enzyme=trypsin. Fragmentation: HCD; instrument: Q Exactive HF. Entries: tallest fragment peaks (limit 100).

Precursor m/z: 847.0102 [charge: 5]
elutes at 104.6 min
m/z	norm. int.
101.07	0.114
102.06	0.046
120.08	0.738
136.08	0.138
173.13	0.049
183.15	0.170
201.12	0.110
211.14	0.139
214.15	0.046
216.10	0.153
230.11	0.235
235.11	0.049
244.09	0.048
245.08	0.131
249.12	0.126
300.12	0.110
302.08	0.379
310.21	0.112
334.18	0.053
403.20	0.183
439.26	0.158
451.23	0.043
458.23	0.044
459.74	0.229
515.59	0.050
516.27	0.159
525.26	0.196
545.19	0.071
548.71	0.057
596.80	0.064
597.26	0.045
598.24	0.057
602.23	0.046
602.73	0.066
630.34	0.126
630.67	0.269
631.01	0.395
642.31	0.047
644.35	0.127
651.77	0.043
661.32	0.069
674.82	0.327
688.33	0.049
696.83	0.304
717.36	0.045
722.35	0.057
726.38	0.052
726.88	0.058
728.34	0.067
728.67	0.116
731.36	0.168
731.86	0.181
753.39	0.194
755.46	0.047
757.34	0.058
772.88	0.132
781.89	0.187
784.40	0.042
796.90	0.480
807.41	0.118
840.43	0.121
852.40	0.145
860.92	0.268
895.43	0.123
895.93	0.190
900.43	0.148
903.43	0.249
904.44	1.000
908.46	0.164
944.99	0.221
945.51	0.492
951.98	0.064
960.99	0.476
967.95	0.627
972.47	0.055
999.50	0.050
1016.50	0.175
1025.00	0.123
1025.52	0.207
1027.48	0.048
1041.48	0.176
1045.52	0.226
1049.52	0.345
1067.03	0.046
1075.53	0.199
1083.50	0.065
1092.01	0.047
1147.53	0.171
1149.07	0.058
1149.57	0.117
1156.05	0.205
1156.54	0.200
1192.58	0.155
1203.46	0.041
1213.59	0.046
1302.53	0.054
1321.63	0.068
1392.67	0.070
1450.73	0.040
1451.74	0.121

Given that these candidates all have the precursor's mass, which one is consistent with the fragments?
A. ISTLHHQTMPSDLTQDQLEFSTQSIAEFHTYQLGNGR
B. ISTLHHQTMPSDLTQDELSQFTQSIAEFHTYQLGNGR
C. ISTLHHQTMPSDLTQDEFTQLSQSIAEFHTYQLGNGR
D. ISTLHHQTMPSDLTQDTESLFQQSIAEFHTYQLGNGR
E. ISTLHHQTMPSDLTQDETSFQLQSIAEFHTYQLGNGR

Pick C, ISTLHHQTMPSDLTQDEFTQLSQSIAEFHTYQLGNGR. Matched b and y ions by option: 24 for A, 26 for B, 34 for C, 23 for D and 26 for E.

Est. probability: 99%
Annotation:
imm(Q): 101.07
imm(E): 102.06
imm(F): 120.08
imm(Y): 136.08
a_2: 173.13
b_2: 201.12
internal SQ: 216.10
internal QT: 230.11
internal QD: 244.09
internal DE: 245.08
internal FT: 249.12
internal PSD: 300.12
y_4: 403.20
b_8-NH3^2: 451.23
b_8^2: 459.74
internal LHHQ: 516.27
b_9^2: 525.26
y_10^2: 596.80
internal PSDLTQ: 642.31
y_6: 644.35
y_11^2: 661.32
b_12^2: 674.82
y_12^2: 696.83
y_19^3: 717.36
b_19^3: 728.34
b_19^3 isotope: 728.67
b_13^2: 731.36
b_13^2 isotope: 731.86
y_13^2: 753.39
b_14-H2O^2: 772.88
b_14^2: 781.89
y_14^2: 796.90
y_7: 807.41
y_15-NH3^2: 852.40
y_15^2: 860.92
y_16-H2O^2: 895.43
y_16-NH3^2: 895.93
b_16^2: 903.43
y_16^2: 904.44
y_8: 908.46
y_17-H2O^2: 951.98
y_17^2: 960.99
b_17^2: 967.95
y_18-NH3^2: 1016.50
y_18^2: 1025.00
b_18^2: 1041.48
y_9: 1045.52
b_9: 1049.52
y_19-NH3^2: 1067.03
y_19^2: 1075.53
b_19-NH3^2: 1083.50
b_19^2: 1092.01
b_20-NH3^2: 1147.53
y_20^2: 1149.07
y_20^2 isotope: 1149.57
b_20^2: 1156.05
y_10: 1192.58
y_21^2: 1213.59
y_11: 1321.63
y_12: 1392.67